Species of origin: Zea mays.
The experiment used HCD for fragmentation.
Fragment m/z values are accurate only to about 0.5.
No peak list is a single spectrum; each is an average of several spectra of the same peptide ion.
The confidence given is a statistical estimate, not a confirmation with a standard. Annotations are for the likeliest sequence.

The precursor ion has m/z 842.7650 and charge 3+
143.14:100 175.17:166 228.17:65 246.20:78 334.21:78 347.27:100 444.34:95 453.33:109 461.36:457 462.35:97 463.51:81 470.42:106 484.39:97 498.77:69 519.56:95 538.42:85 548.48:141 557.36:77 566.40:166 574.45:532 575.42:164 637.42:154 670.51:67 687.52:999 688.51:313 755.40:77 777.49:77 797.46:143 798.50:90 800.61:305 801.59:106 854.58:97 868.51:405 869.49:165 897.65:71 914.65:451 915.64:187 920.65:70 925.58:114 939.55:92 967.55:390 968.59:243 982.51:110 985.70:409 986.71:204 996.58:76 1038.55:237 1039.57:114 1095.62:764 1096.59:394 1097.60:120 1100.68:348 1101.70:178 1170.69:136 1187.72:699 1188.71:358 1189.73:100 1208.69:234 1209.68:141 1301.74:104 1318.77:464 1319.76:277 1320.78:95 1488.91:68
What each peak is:
y1 175.17
y2-H2O 228.17
y2 246.20
y3 347.27
y4-NH3 444.34
b4 453.33
y4 461.36
y4 isotope 462.35
b9++ 484.39
a5 538.42
b11++ 548.48
y5-NH3 557.36
b5 566.40
y5 574.45
y5 isotope 575.42
b6 637.42
y6 687.52
y6 isotope 688.51
b7 797.46
b7 isotope 798.50
y7 800.61
y7 isotope 801.59
b8 868.51
b8 isotope 869.49
y8-NH3 897.65
y8 914.65
y8 isotope 915.64
b18++ 920.65
a9 939.55
b9 967.55
b9 isotope 968.59
y9 985.70
y9 isotope 986.71
b10 1038.55
b10 isotope 1039.57
b11 1095.62
b11 isotope 1096.59
y10 1100.68
y10 isotope 1101.70
y11-NH3 1170.69
y11 1187.72
y11 isotope 1188.71
b12 1208.69
b12 isotope 1209.68
y12-NH3 1301.74
y12 1318.77
y12 isotope 1319.76
y14 1488.91
Top candidate: IDSHLAC[Carbamidomethyl]AVAGIMSDANILINTAR
Confidence: high, 99%
Alternatives: none found
Mods: carbamidomethylation on C7; Matched intensity: 89%; Bond coverage: 20 of 23; Residues whose order the peaks leave open: I1-H4